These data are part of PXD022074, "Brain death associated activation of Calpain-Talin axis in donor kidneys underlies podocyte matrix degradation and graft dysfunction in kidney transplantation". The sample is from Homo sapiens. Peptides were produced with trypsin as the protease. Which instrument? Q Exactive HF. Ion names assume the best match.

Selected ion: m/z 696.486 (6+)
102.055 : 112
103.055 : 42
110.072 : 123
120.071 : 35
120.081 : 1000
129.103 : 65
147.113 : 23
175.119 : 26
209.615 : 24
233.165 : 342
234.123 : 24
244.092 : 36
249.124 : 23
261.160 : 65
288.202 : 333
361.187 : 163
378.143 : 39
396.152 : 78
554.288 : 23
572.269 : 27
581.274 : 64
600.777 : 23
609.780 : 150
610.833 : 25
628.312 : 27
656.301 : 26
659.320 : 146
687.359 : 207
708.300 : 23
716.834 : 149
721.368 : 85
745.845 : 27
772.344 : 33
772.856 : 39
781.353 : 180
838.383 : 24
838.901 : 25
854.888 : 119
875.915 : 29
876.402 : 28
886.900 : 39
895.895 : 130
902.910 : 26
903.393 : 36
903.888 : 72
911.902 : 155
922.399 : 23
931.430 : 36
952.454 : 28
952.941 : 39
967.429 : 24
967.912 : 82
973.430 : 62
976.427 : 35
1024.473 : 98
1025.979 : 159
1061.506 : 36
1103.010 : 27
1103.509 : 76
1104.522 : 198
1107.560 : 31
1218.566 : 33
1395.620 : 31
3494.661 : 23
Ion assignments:
- y1+ +K, 147.11
- y6+, 721.37
- y6++, 361.19
- y9+ +STD, 1024.47
- y10++ +H, 581.27
- y11+ +G, 1218.57
- y11++, 609.78
- y12++ +V, 659.32
- y13++ +D, 716.83
- y14++ +E, 781.35
- y15++ +F, 854.89
- y16++ +N, 911.90
- y17++ +E, 976.43
- b2+ +FL, 261.16
- b5+ +EEH, 656.30
- b15++, 875.92
- b19++, 1025.98
- b20++ +A, 1061.51
- y1-H2O+, 129.10
- y10-H2O++, 572.27
- y11-H2O++, 600.78
- y14-H2O++, 772.34
- y16-H2O++, 902.91
- y16-NH3++, 903.39
- y17-H2O++, 967.43
- y17-NH3++, 967.91
- b17-NH3++, 931.43
- b21-H2O++, 1103.01
- b21-NH3++, 1103.51
- a2+, 233.17
- a5+, 628.31
- internal EN, 244.09
- internal EEH-H2O, 378.14
- internal EEH, 396.15
- immonium E, 102.06
- immonium H, 110.07
- immonium F, 120.08
- y16-NH3++ 13C, 903.89
Call: FLEEHPGGEEVLREQAGGDATENFEDVGHSTDAREMSK
Assignment confidence: 90%
Theoretical neutral mass: 4172.8618 Da | Intensity explained: 72% | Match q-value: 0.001 | Order not shown by the fragments: F1-L2, E3-H5, P6-Q15, A16-D19, S30-D32, A33-S37